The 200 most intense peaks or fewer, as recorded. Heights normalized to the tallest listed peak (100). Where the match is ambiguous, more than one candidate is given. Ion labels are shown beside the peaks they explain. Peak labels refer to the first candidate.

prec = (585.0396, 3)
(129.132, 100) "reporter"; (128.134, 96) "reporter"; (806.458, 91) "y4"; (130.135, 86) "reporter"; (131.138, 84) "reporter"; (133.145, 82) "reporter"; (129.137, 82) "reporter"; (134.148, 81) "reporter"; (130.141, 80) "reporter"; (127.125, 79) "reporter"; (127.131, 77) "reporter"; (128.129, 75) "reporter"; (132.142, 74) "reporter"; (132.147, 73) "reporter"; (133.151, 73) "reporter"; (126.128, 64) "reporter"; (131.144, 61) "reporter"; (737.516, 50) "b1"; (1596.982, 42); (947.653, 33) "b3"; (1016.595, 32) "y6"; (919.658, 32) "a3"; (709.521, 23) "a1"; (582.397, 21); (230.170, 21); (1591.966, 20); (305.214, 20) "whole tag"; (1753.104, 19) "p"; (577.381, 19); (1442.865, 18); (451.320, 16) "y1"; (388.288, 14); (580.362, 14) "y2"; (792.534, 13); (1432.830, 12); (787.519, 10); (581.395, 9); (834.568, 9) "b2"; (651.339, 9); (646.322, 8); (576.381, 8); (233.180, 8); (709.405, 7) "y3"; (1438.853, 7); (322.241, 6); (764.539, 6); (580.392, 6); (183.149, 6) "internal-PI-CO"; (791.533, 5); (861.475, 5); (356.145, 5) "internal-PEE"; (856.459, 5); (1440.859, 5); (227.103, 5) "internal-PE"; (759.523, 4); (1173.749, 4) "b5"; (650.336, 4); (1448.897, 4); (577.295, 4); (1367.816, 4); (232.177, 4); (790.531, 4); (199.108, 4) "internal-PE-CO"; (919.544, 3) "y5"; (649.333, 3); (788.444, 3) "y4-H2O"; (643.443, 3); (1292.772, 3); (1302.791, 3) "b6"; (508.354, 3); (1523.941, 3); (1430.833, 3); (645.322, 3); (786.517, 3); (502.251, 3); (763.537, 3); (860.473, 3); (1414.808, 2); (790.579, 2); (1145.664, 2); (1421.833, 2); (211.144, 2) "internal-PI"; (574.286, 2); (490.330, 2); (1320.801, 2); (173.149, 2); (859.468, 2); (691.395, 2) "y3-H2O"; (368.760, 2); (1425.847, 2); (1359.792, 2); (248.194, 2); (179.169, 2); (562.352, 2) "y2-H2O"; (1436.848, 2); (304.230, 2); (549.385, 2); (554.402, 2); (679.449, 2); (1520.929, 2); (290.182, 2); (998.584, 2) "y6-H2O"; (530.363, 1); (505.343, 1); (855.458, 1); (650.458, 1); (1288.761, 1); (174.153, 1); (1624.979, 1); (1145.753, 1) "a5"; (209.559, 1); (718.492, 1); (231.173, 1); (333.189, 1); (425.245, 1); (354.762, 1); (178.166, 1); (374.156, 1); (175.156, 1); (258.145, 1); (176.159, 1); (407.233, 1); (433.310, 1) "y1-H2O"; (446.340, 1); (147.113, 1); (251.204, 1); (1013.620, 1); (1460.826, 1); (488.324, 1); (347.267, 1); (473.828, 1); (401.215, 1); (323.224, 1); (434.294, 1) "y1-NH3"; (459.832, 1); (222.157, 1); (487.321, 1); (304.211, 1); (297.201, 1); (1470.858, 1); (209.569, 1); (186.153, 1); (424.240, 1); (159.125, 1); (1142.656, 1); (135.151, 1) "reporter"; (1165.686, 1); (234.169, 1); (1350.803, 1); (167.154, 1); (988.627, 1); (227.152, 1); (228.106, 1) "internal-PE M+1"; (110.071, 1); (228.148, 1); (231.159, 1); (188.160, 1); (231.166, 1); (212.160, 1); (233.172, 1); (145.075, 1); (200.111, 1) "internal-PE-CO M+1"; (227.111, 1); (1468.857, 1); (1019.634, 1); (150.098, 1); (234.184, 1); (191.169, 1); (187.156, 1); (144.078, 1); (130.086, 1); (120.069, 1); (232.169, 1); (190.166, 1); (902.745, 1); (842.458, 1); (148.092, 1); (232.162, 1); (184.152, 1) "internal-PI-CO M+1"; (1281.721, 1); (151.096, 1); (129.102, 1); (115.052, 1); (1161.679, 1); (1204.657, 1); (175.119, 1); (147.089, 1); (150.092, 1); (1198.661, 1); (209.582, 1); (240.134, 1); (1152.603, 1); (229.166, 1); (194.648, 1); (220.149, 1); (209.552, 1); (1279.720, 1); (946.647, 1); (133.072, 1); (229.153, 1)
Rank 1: (+304.21)-K(+304.21)PIPEEK(+304.21)
Estimated probability: 99%
Modified residues: a TMTpro tag on the N-terminus, a TMTpro tag on K1 and a TMTpro tag on K7
Chemical formula: C62[13C]21H140N12[15N]6O21
Monoisotopic mass: 1752.0967 Da
Error: +0.2 ppm
Matched intensity: 79%
Protein: Titin (TTN, A0A9F5I8Y1)
Precursor neutral mass: 1752.097 Da

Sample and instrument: The sample material stems from Python bivittatus. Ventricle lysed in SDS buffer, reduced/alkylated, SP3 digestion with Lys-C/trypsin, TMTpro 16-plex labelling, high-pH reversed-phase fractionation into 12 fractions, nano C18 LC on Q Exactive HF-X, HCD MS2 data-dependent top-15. Recorded for this sample: material: heart ventricle tissue; mixed: pooled feeding timepoints (TMT multiplex). The proteins underwent trypsin digestion. Acquisition instrument: Q Exactive HF-X. These are deconvoluted peaks, so an ion of higher charge, the precursor included, can appear at its 1+ m/z.